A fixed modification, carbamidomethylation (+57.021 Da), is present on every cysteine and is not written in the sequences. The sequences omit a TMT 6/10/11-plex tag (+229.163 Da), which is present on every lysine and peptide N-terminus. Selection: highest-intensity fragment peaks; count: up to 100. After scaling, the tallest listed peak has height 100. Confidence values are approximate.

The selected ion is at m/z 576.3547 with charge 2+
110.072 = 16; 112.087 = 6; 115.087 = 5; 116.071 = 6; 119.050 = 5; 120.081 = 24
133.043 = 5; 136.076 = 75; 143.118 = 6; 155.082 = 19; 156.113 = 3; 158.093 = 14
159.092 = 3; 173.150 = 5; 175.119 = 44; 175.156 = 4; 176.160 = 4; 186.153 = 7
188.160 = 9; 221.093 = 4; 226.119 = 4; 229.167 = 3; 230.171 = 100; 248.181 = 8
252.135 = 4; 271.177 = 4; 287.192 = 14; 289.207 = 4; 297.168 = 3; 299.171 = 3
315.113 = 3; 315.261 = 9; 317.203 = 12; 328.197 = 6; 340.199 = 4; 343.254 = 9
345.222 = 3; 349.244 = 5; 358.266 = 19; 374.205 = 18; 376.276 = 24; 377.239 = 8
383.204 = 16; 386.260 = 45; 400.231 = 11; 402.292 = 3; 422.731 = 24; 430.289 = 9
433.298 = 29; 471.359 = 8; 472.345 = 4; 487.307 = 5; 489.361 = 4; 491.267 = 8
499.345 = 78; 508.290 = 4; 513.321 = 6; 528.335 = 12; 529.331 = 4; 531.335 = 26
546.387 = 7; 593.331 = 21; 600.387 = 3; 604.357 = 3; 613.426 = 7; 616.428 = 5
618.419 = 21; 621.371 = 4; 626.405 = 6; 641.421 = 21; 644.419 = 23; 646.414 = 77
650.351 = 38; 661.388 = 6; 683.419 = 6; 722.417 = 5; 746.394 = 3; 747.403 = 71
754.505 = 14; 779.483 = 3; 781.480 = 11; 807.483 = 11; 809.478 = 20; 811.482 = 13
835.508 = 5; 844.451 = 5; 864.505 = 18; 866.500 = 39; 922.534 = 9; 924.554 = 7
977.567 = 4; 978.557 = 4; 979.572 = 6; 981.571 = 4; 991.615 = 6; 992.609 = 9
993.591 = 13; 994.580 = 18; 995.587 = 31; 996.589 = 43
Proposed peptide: SLTLYGLR (very strong, 99%)
Molecular formula: C50[13C]4H91N12[15N]O14 | Mass error: +3.1 ppm | Share of listed intensity explained: 28% | Bond coverage: 7 of 7 | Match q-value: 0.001 | Residues the ladder does not order: none
Ion assignments: intact tag 230.171, immonium Y 136.076, y1 175.119, b3 531.335, b4 644.419, b6 864.505, y1-NH3 158.093, b1 317.203, b5 807.483, b2 430.289, y4-NH3 491.267, y3-NH3 328.197, b4-H2O 626.405, b3-H2O 513.321, immonium R-NH3 112.087, y6 722.417, y7 835.508, a4 616.428, a1 289.207, y2-NH3 271.177, y5 621.371, y4 508.290, y3 345.222, a2 402.292, a5 779.483

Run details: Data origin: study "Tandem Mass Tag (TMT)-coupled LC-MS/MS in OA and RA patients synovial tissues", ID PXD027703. Sample from Homo sapiens. Sample details: run type: fraction series; material: synovial tissue; mixed groups: rheumatoid arthritis pools and osteoarthritis pools; extract: high pH reversed-phase peptide fraction. The sample was digested using trypsin. Spectra were recorded on Q Exactive using HCD fragmentation.